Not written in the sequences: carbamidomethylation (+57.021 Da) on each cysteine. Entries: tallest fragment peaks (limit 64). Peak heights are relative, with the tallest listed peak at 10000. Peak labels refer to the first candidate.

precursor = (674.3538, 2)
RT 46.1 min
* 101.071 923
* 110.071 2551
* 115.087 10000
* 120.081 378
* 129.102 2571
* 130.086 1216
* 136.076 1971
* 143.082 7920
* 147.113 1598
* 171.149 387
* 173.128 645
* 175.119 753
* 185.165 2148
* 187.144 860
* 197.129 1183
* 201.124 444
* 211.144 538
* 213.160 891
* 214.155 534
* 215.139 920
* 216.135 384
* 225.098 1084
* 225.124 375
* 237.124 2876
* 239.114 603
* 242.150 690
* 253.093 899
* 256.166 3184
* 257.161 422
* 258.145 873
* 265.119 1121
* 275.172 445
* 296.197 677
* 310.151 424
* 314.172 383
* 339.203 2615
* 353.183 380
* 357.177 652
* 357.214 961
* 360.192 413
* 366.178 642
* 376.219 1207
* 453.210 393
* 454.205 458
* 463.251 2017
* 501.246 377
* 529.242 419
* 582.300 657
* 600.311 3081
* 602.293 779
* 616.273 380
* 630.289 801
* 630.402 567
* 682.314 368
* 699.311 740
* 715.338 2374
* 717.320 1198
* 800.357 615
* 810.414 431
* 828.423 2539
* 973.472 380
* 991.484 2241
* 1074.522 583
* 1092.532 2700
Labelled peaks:
- y(1)+, 147.11
- y(2)+, 275.17
- y(3)+, 376.22
- y(4)+, 463.25
- y(5)+, 600.31
- y(6)+, 715.34
- y(7)+, 828.42
- y(8)+, 991.48
- y(9)+, 1092.53
- b(1)+, 143.08
- b(2)+, 256.17
- b(3)+, 357.21
- y(1)-H2O+, 129.10
- y(1)-NH3+, 130.09
- y(2)-H2O+, 257.16
- y(2)-NH3+, 258.15
- y(5)-H2O+, 582.30
- y(7)-H2O+, 810.41
- y(8)-H2O+, 973.47
- y(9)-H2O+, 1074.52
- b(3)-H2O+, 339.20
- a(1)+, 115.09
- internal IT-CO, 187.14
- internal IT-H2O, 197.13
- internal IT, 215.14
- internal HS, 225.10
- internal TY-CO, 237.12
- internal DH, 253.09
- internal TY, 265.12
- internal LDH, 366.18
- internal LDHS, 453.21
- internal HSTQ, 454.21
- internal YLDH, 529.24
- imm(Q), 101.07
- imm(H), 110.07
- imm(Y), 136.08
Peptide: [Carbamyl]-VITYLDHSTQK
Conf.: almost certain
Molecular formula: C59H94N16O20 | Theoretical neutral mass: 1346.6830 Da | Precursor error: +7.4 ppm | Intensity explained: 79% | Bond coverage: 10 of 10 | Source protein: Cullin-4A (CUL4A, Q13619) | Neutral mass: 1346.693 Da

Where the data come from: Organism: Homo sapiens. The sample: clinical group: histologically normal; time: adult; material: CD4+ T cells; extract: basic reversed-phase peptide fractionation; method: basic reversed-phase fractionation, LTQ Orbitrap Velos; fraction: 11. The peptides result from digestion with trypsin. How were the ions fragmented? By HCD.